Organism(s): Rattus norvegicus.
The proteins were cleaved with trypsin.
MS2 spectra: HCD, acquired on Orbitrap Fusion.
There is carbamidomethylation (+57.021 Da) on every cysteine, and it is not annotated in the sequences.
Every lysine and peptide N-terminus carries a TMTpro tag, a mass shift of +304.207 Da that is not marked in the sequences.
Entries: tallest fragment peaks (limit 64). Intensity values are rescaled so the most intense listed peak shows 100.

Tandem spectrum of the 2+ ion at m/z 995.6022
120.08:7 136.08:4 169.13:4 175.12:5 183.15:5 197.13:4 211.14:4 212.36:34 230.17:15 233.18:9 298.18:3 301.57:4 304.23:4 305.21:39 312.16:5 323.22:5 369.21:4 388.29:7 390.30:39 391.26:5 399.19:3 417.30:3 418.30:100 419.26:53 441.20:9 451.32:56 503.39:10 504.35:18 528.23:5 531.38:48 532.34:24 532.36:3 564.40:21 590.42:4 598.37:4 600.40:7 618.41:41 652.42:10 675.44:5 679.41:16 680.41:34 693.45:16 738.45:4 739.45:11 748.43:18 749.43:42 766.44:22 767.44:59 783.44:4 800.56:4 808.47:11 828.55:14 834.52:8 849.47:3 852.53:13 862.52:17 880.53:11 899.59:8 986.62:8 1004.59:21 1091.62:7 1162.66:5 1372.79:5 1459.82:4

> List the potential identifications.
LISPLASPVDEIK [probable, 90%]

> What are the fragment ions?
PV-28 internal: 169.13
PL-28 internal: 183.15
PV internal: 197.13
PL internal: 211.14
ISP internal: 298.18
whole tag: 305.21
PVD internal: 312.16
SPLA internal: 369.21
a1: 390.30
SPVD internal: 399.19
b1: 418.30
PVDE internal: 441.20
y1: 451.32
a2: 503.39
b2: 531.38
y2: 564.40
a3: 590.42
b3-18: 600.40
b3: 618.41
y3-18: 675.44
y3: 693.45
a5: 800.56
y4: 808.47
b5: 828.55
b6: 899.59
b7: 986.62
y6: 1004.59
y7: 1091.62
y8: 1162.66
y10: 1372.79
y11: 1459.82

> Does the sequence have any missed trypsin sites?
Missed cleavages: none.

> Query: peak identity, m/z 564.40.
m/z 564.40 corresponds to y2, i.e. the last 2 residues (IK), charge 1+.

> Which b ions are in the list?
b1, b2, b3, b5, b6 and b7.